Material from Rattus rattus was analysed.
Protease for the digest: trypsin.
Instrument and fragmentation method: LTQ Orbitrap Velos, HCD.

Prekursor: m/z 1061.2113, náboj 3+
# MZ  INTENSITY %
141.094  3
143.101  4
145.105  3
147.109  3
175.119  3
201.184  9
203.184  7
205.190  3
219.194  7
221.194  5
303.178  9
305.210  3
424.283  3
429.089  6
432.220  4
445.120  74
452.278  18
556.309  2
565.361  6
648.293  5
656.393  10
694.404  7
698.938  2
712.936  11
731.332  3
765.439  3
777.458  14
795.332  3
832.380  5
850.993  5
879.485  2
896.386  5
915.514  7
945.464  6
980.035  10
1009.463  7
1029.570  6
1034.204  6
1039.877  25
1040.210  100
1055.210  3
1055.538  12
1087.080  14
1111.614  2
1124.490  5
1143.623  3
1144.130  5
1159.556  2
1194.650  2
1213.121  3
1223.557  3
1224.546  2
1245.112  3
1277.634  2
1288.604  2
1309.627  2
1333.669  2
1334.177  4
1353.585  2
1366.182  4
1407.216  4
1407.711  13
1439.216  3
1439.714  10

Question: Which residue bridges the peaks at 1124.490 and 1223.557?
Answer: Observed difference: 99.067. Matching residue: valine (V). Residue mass: 99.068.

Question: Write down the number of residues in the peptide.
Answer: Length: 21 residues.

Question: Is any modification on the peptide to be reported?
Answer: Yes; an iTRAQ 8-plex tag on the N-terminus, an iTRAQ 8-plex tag on K6 and oxidation on M16.

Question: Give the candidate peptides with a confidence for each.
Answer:
* (+304.21)-FLEANK(+304.21)IEFEEVDITM(+15.99)SEEQR (0.99)

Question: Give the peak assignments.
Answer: 1039.877 [parent-CH4SO^3+] | 452.278 [b1] | 777.458 [b8^2+] | 1087.080 [b13^2+] | 1055.538 [parent-NH3^3+] | 712.936 [b7^2+] | 980.035 [b11^2+] | 656.393 [b6^2+] | 303.178 [y2] | 915.514 [b10^2+] | 694.404 [b3] | 1009.463 [y8] | 565.361 [b2] | 945.464 [y8-CH4SO] | 1029.570 [b12^2+] | 896.386 [y7] | 1124.490 [y9] | 1144.130 [b14^2+ isotope] | 832.380 [y7-CH4SO] | 850.993 [b9^2+] | 648.293 [y5] | 432.220 [y3] | 175.119 [y1] | 305.210 [tag ion] | 424.283 [a1] | 765.439 [b4] | 795.332 [y6] | 731.332 [y6-CH4SO] | 1223.557 [y10] | 1055.210 [parent-H2O^3+] | 1143.623 [b14^2+] | 879.485 [b5] | 1224.546 [y10 isotope] | 1288.604 [y11-CH4SO] | 1159.556 [y10-CH4SO]